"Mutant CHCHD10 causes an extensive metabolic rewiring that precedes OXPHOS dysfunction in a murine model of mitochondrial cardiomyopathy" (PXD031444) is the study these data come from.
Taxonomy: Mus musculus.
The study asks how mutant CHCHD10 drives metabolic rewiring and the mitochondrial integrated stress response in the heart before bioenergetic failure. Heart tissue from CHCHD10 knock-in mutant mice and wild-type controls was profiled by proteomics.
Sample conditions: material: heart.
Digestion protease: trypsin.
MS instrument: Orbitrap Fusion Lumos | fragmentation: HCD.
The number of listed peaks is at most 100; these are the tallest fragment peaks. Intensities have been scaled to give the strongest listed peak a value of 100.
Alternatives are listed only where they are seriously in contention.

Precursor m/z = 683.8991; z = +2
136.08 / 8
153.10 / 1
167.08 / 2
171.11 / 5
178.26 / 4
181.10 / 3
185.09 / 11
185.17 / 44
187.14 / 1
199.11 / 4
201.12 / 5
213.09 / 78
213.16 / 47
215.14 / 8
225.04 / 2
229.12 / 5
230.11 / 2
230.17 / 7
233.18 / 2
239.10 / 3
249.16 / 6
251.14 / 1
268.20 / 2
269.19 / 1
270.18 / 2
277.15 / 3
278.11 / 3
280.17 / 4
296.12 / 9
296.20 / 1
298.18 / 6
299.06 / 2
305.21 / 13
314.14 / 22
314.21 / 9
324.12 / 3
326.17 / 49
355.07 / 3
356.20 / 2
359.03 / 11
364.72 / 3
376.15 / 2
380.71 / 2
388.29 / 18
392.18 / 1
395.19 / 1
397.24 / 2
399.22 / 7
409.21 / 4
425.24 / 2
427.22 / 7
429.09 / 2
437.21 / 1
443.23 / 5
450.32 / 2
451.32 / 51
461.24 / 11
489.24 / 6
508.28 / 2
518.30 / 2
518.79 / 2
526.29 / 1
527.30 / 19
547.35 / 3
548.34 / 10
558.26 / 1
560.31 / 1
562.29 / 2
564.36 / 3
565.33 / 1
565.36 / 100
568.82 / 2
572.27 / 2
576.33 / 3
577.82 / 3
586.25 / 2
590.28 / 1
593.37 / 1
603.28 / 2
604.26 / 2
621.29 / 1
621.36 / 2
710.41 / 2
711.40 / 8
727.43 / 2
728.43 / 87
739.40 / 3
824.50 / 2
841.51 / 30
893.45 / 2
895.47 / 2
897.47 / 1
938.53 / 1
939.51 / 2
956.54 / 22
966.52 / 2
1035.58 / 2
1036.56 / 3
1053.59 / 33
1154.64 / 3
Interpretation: VLTPDLYNK[TMTpro] - 99%
Theoretical neutral mass: 1365.7829 Da; Precursor error: +0.6 ppm; Matched intensity: 83%; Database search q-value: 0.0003; Source protein: Creatine kinase M-type (Ckm, P07310); Location: 33-41; Organism: Mus musculus; Neutral mass: 1365.784 Da
Peak identities: 451.32 [y1+], 565.36 [y2+], 728.43 [y3+], 841.51 [y4+], 956.54 [y5+], 1053.59 [y6+], 527.30 [y6++], 1154.64 [y7+], 577.82 [y7++], 213.16 [b2+], 314.21 [b3+], 526.29 [b5+], 547.35 [y2-H2O+], 548.34 [y2-NH3+], 710.41 [y3-H2O+], 711.40 [y3-NH3+], 938.53 [y5-H2O+], 939.51 [y5-NH3+], 1035.58 [y6-H2O+], 1036.56 [y6-NH3+], 518.30 [y6-H2O++], 518.79 [y6-NH3++], 568.82 [y7-H2O++], 296.20 [b3-H2O+], 508.28 [b5-H2O+], 621.36 [b6-H2O+], 185.17 [a2+], 171.11 [int. TP-CO], 181.10 [int. TP-H2O], 185.09 [int. PD-CO], 187.14 [int. LT-CO], 199.11 [int. TP], 201.12 [int. DL-CO], 213.09 [int. PD], 215.14 [int. LT], 229.12 [int. DL], 249.16 [int. LY-CO], 277.15 [int. LY], 278.11 [int. YN], 296.12 [int. TPD-H2O], 314.14 [int. TPD], 326.17 [int. PDL], 392.18 [int. DLY], 427.22 [int. LTPD], 489.24 [int. PDLY], 603.28 [int. PDLYN], 136.08 [Imm-Y], 305.21 [intact tag]